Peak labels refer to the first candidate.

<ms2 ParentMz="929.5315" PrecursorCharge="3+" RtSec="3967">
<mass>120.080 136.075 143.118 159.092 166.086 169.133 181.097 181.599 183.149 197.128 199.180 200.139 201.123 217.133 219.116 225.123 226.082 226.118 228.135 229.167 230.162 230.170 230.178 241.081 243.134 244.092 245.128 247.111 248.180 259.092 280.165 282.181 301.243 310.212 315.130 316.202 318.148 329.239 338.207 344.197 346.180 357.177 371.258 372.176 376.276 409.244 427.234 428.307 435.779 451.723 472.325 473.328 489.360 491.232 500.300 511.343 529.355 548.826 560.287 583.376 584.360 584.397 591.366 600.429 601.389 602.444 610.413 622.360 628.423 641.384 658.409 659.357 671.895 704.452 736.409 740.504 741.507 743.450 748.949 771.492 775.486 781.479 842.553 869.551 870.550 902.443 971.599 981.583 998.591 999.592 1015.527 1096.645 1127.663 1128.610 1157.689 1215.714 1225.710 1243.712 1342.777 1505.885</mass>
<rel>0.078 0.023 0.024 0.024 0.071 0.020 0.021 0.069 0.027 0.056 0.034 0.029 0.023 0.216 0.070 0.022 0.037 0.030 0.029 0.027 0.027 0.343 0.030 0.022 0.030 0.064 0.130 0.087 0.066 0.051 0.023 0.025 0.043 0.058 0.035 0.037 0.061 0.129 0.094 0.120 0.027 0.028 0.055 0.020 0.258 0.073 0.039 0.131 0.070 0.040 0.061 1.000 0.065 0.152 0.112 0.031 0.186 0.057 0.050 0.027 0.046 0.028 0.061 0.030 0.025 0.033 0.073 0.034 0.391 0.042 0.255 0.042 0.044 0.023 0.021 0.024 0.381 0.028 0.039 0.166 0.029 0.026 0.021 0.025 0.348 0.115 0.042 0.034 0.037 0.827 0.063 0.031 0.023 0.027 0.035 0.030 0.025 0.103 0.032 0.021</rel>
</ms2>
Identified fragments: 376.276: y1 | 473.328: y2 | 601.389: y3 | 658.409: y4 | 771.492: y5 | 1127.663: y8 | 329.239: b1 | 428.307: b2 | 529.355: b3 | 628.423: b4 | 741.507: b5 | 870.550: b6 | 999.592: b7 | 1096.645: b8 | 1243.712: b9 | 1342.777: b10 | 583.376: y3-H2O | 584.360: y3-NH3 | 641.384: y4-NH3 | 511.343: b3-H2O | 610.413: b4-H2O | 981.583: b7-H2O | 1225.710: b9-H2O | 301.243: a1 | 600.429: a4 | 842.553: a6 | 971.599: a7 | 1215.714: a9 | 200.139: internal-NI-CO | 201.123: internal-VT | 217.133: internal-PF-CO | 219.116: internal-VM[Oxidation]-CO | 225.123: internal-LE-H2O | 226.082: internal-EN-H2O | 226.118: internal-QP | 228.135: internal-NI | 241.081: internal-EE-H2O | 243.134: internal-LE | 244.092: internal-EN | 245.128: internal-PF | 247.111: internal-VM[Oxidation] | 259.092: internal-EE | 315.130: internal-AEN | 318.148: internal-M[Oxidation]VA | 344.197: internal-PFV | 346.180: internal-VM[Oxidation]V | 357.177: internal-ENI | 372.176: internal-LEE | 491.232: internal-PFVM[Oxidation] | 120.080: F immonium | 230.170: tag ion
Proposed sequence: [TMT6plex]-VVTVLEEPFVM[Oxidation]VAENILGQPK[TMT6plex] (99%)
Error: +0.8 ppm; Protein: Glutamate receptor ionotropic, delta-1 (Grid1, Q62640); Position in protein: 441-461; Species: Rattus norvegicus; Neutral mass: 2785.573 Da

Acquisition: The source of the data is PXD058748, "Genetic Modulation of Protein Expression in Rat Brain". Material from Rattus norvegicus was analysed. Recorded for this sample: material: whole brain. The peptides come from proteins digested with trypsin. The instrument was Orbitrap Fusion, and the fragmentation method was HCD.